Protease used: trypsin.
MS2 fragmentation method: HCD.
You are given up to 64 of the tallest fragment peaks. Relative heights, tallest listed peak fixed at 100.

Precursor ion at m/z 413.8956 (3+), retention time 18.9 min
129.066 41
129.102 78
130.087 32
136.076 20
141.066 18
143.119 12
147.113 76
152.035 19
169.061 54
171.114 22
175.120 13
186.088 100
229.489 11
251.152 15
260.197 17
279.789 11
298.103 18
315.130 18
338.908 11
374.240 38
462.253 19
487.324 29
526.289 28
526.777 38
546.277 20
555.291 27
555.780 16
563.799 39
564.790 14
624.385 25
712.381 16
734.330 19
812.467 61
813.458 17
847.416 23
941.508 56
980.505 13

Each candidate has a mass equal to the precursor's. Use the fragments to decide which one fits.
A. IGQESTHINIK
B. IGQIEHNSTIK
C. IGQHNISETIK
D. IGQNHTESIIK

Option A.

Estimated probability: 0.99
Peak assignments:
m/z 129.102: y1-18
m/z 130.087: y1-17
m/z 143.119: a2
m/z 147.113: y1
m/z 171.114: b2
m/z 186.088: int(GQ)
m/z 251.152: int(HI)
m/z 260.197: y2
m/z 315.130: int(GQE)
m/z 374.240: y3
m/z 462.253: y8-18^2+
m/z 487.324: y4
m/z 526.777: y9-17^2+
m/z 555.291: y10-17^2+
m/z 563.799: y10^2+
m/z 624.385: y5
m/z 812.467: y7
m/z 941.508: y8